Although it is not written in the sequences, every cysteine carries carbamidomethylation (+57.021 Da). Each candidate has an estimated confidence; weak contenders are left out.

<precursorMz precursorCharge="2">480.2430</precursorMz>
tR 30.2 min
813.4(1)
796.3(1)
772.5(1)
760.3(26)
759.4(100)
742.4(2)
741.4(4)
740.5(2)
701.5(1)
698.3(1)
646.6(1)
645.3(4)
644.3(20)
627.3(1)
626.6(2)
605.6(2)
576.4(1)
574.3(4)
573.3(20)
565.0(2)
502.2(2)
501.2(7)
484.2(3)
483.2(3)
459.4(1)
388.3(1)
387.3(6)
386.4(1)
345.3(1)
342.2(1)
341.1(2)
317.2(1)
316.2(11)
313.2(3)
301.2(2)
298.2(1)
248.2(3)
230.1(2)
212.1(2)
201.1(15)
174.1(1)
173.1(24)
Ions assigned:
- 248.2: y2 +TK
- 573.3: y5 +NPN
- 644.3: y6 +A
- 759.4: y7 +D
- 201.1: b2 +SL
- 316.2: b3 +D
- 387.3: b4 +A
- 501.2: b5 +N
- 741.4: y7-H2O
- 483.2: b5-H2O
- 484.2: b5-NH3
- 173.1: a2
- 388.3: b4 isotope
- 502.2: b5 isotope
- 574.3: y5 isotope
- 645.3: y6 isotope
- 760.3: y7 isotope
ID: SLDANPNTK
P(correct): 99%
Modifications: none
Molecular formula: C39H66N12O16
Precursor mass error: -0.5 ppm
Explained intensity: 87%
Observed mass: 958.471 Da

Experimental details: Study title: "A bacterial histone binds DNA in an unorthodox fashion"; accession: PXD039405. Conditions of this sample: organism: Bdellovibrio bacteriovorus; material: cells; extract: sucrose gradient top fraction (soluble cytosolic proteins); method: LTQ Orbitrap Velos, CID, 120 min stepped gradient. Protease for the digest: trypsin. Acquired with CID fragmentation. Expect fragment mass errors of up to 0.5 m/z.